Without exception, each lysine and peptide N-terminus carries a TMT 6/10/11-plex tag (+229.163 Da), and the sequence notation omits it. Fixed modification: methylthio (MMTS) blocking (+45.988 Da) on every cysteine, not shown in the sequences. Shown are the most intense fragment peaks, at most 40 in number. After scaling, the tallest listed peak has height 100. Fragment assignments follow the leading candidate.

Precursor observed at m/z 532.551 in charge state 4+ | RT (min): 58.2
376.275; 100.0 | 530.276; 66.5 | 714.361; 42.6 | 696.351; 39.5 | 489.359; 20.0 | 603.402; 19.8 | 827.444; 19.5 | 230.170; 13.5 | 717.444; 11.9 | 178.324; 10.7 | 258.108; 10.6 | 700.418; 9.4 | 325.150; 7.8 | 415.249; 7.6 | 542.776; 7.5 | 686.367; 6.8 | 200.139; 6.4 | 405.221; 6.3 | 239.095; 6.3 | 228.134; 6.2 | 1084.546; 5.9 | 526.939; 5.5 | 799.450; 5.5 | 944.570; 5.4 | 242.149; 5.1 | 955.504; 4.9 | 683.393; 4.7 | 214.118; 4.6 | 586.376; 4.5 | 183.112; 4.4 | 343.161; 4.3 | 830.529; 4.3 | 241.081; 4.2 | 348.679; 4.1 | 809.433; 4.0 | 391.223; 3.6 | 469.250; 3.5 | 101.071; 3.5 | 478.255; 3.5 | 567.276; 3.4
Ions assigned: 376.28 = y1 +K | 489.36 = y2 +I | 603.40 = y3 +N | 717.44 = y4 +N | 830.53 = y5 +L | 944.57 = y6 +N | 415.25 = b2 +AN | 530.28 = b3 +D | 714.36 = b5 +PS | 827.44 = b6 +L | 955.50 = b7 +Q | 1084.55 = b8 +E | 586.38 = y3-NH3 | 700.42 = y4-NH3 | 696.35 = b5-H2O | 809.43 = b6-H2O | 686.37 = a5 | 799.45 = a6 | 200.14 = int NL-CO | 214.12 = int VN | 228.13 = int NL | 242.15 = int LQ | 258.11 = int QE | 325.15 = int EVN-H2O | 343.16 = int EVN | 101.07 = imm(Q) | 230.17 = whole tag
Matches:
* ANDPSLQEVNLNNIK 0.99
Explained intensity: 87% | Backbone bonds with an ion: 12 of 14 | Protein: Tropomodulin-2 (Tmod2, Q9JKK7) | Organism: Mus musculus | Precursor neutral mass: 2126.175 Da | Residues the ladder does not order: A1-N2, P4-S5

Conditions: organism=Mus musculus. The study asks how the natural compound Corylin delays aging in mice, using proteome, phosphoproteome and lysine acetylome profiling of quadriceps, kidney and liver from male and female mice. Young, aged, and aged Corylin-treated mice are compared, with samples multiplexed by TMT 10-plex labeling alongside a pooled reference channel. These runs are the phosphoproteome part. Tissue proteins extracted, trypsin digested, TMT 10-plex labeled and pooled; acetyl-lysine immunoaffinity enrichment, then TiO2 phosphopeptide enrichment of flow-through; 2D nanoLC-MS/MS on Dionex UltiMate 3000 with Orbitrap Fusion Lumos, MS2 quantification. Recorded for this sample: strain: C57BL/6J; material: quadriceps muscle; extract: TiO2 phosphopeptide enrichment (acetyl-lysine flow-through); sex: female; mixed groups: young, aged, aged + Corylin, pooled reference. Enzymatic digestion was performed using trypsin. Data were collected on Orbitrap Fusion Lumos.